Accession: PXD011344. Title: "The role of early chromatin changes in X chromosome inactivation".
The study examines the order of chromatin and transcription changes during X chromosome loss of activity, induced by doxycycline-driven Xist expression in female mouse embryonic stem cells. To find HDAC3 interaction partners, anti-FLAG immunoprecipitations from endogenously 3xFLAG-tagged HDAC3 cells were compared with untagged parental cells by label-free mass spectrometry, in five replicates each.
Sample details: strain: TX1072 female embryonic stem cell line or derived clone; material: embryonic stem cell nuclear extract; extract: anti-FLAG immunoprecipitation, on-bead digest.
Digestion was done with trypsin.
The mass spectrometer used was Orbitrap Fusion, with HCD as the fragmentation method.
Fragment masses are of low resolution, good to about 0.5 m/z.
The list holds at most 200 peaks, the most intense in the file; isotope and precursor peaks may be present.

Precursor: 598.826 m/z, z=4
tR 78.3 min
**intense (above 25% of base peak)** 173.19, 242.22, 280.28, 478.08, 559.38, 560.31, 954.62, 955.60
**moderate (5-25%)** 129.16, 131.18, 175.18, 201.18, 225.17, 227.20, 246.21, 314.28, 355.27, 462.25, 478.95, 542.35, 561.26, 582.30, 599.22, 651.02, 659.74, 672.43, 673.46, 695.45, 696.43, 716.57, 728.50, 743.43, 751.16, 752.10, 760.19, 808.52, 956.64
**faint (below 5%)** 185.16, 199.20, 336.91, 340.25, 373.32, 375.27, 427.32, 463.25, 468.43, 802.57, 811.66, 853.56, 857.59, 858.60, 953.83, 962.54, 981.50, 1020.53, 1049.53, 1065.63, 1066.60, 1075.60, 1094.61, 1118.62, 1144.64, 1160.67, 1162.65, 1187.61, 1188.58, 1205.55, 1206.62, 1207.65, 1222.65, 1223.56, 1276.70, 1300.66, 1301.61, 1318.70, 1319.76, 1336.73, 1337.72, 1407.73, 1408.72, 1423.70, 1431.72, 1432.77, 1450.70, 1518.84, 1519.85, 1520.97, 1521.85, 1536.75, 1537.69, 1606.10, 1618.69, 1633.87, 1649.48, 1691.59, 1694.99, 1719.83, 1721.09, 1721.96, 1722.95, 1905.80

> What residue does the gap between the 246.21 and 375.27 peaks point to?
Delta = 129.06; match: glutamate (E) (residue mass 129.04).

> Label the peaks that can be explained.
[(175.18, "y(1)+"), (246.21, "y(2)+"), (375.27, "y(3)+"), (462.25, "y(4)+"), (559.38, "y(5)+"), (280.28, "y(5)++"), (672.43, "y(6)+"), (336.91, "y(6)++"), (743.43, "y(7)+"), (201.18, "b(2)+"), (314.28, "b(3)+"), (853.56, "b(8)+"), (427.32, "b(8)++"), (542.35, "y(5)-NH3+"), (716.57, "b(14)-H2O++"), (760.19, "b(15)-H2O++"), (173.19, "a(2)+"), (463.25, "y(4)+ isotope"), (560.31, "y(5)+ isotope")]

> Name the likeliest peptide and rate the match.
TVLGQQILGHLDSSSLALPSEAR 99%

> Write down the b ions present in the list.
b2, b3 and b8.

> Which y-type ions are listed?
y1, y2, y3, y4, y5, y6 and y7.

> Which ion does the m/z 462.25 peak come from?
The m/z 462.25 peak is y(4)+, meaning the last 4 residues (SEAR), charge 1+.

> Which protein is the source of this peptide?
Plakophilin-2 (Pkp2, Q9CQ73), residues 15 to 37.